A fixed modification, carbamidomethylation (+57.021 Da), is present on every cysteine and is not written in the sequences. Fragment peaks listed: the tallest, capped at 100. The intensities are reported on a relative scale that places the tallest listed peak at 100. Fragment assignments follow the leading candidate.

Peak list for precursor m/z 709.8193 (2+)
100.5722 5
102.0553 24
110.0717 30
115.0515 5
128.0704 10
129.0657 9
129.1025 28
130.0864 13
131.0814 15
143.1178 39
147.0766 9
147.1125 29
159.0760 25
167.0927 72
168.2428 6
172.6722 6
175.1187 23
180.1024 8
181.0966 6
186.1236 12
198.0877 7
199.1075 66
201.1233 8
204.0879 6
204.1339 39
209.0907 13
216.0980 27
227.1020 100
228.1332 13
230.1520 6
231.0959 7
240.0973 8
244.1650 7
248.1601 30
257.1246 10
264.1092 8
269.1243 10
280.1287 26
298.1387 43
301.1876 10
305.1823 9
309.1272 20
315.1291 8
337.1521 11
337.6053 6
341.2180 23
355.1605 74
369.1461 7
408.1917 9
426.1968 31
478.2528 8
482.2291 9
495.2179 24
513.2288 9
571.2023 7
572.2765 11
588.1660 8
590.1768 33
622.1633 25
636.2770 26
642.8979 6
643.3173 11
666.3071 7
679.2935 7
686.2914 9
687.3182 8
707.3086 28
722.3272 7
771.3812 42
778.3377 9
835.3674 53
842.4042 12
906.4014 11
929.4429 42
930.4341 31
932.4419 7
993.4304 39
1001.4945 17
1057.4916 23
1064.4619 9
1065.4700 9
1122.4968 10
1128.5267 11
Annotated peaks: 175.1187 y1 +R, 636.2770 y6, 707.3086 y7 +A, 778.3377 y8 +A, 835.3674 y9 +G, 906.4014 y10 +A, 993.4304 y11 +S, 1064.4619 y12 +A, 227.1020 b2 +[+26.0157]-EA, 298.1387 b3 +A, 355.1605 b4 +G, 426.1968 b5 +A, 513.2288 b6 +S, 572.2765 y6-CH4SO, 643.3173 y7-CH4SO, 842.4042 y10-CH4SO, 929.4429 y11-CH4SO, 1057.4916 y13-CH4SO, 209.0907 b2-H2O, 280.1287 b3-H2O, 337.1521 b4-H2O, 408.1917 b5-H2O, 495.2179 b6-H2O, 128.0704 a1, 199.1075 a2, 198.0877 GAS-H2O internal, 216.0980 GAS internal, 257.1246 GAAG internal, 315.1291 AGEG internal, 102.0553 immonium E, 1065.4700 y12+i
Proposed peptide: [+26.0157]-EAAGASAGAAGEGAM[+15.9949]R (85%); alternatively anything else (15%)
Precursor error: -1.1 ppm
Matched intensity: 50%
Cleavages seen: 10 of 15
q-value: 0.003
Organism: Chlorella vulgaris
Residues whose order the peaks leave open: E1-A2, G11-M15

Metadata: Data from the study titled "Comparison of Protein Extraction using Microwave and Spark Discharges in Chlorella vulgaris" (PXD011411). This sample is of Chlorella vulgaris origin. Conditions of this sample: material: whole cells; treatment: spark discharge; extract: pellet; time: directly processed. The digestion used trypsin. Instrument used: Q Exactive. Fragmentation used: HCD.